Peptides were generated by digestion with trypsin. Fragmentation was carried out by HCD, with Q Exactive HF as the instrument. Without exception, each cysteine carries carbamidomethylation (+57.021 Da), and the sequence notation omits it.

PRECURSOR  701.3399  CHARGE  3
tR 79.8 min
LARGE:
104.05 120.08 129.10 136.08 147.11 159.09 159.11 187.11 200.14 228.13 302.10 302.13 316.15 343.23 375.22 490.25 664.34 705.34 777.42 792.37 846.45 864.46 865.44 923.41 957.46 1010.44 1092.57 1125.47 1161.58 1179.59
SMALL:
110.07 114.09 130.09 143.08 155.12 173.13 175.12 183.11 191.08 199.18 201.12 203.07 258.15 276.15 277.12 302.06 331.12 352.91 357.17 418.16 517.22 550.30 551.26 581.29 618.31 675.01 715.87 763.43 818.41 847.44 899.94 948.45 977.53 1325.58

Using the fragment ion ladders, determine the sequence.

At charge 3+, a precursor m/z of 701.3399 gives a neutral mass of 2100.998 Da.

y series, reading in from the C-terminus, initial value water plus a proton (19.018):
y1 147.11: +128.09 = K
y2 276.15: +129.04 = E
y3 375.22: +99.07 = V
y4 490.25: +115.03 = D
y5 618.31: +128.06 = Q
y6 705.34: +87.03 = S
y7 792.37: +87.03 = S
y8 923.41: +131.04 = M
y9 1010.44: +87.03 = S
y10 1125.47: +115.03 = D
y12 1325.58: +200.11 = a gap that could be L/I + S, or T + V
From: last y ion; to: whole peptide (MH+); difference: 776.43 = an unresolved gap

b-ion series, N-terminus onward, starting at 1.007 (a proton):
b2 228.13: +227.12 = a gap that could be A + R, or L/I + N, or Q + V
b3 357.17: +129.04 = E
b5 551.26: +194.09 = a gap that could be G + H, or P + P
b6 664.34: +113.08 = L/I
b7 777.42: +113.08 = L/I
b8 864.46: +87.04 = S
b9 977.53: +113.07 = L/I
b10 1092.57: +115.04 = D
b11 1179.59: +87.02 = S

Reading, N- to C-terminus: <227.12>E<194.09>LLSLDSMSSQDVEK (unresolved stretches are given as masses). Any L could be I.

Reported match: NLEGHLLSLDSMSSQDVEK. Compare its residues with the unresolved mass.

227.12: NL, 227.127 by calculation
194.09: GH, 194.080 by calculation
Whole peptide: calculated 2101.000 Da, measured 2100.998.

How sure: secure, 99%
Marked peaks: 792.37 y7, 200.14 a2, 705.34 y6, 104.05 imm. M, 228.13 b2, 129.10 y1-18, 1010.44 y9, 147.11 y1, 1179.59 b11, 777.42 b7, 1125.47 y10, 664.34 b6, 864.46 b8, 923.41 y8, 375.22 y3, 1161.58 b11-18, 1092.57 b10, 316.15 int(SLD), 490.25 y4, 846.45 b8-18, 258.15 y2-18, 276.15 y2, 183.11 int(LS-18), 201.12 int(LS), 203.07 int(DS), 847.44 b8-17, 173.13 int(LS-28), 418.16 int(SSQD), 130.09 y1-17, 618.31 y5, 331.12 int(SQD), 357.17 b3, 977.53 b9, 581.29 b11-18^2, 551.26 b5, 1325.58 y12, 110.07 imm. H